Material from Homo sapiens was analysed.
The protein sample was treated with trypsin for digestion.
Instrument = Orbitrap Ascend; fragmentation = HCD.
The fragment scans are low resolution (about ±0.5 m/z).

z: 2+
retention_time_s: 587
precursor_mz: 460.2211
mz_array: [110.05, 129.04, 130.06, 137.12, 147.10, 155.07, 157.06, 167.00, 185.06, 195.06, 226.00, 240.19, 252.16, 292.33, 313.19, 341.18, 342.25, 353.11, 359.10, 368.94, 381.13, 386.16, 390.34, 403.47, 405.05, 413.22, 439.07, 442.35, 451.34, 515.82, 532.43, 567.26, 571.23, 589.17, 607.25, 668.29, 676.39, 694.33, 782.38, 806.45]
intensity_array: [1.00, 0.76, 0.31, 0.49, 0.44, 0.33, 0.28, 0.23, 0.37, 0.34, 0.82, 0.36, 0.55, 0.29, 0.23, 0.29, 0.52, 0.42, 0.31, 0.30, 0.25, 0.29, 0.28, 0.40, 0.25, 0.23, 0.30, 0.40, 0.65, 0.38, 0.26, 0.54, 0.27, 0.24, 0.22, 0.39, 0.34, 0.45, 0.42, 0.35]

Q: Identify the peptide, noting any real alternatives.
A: HNTPEDAK(+8) - confident

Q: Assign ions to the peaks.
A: y1-H2O at 137.12 | y1 at 155.07 | y2 at 226.00 | b2 at 252.16 | y3 at 341.18 | b3 at 353.11 | p-H2O 2+ at 451.34 | y5 at 567.26 | y6 at 668.29 | b6 at 694.33 | y7 at 782.38

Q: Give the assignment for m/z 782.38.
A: m/z 782.38 represents y7, namely the last 7 residues (NTPEDAK), charge 1+.

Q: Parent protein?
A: Dolichyl-diphosphooligosaccharide--protein glycosyltransferase subunit STT3A (STT3A, P46977), residues 514 to 521.

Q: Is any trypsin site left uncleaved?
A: Missed cleavages: none.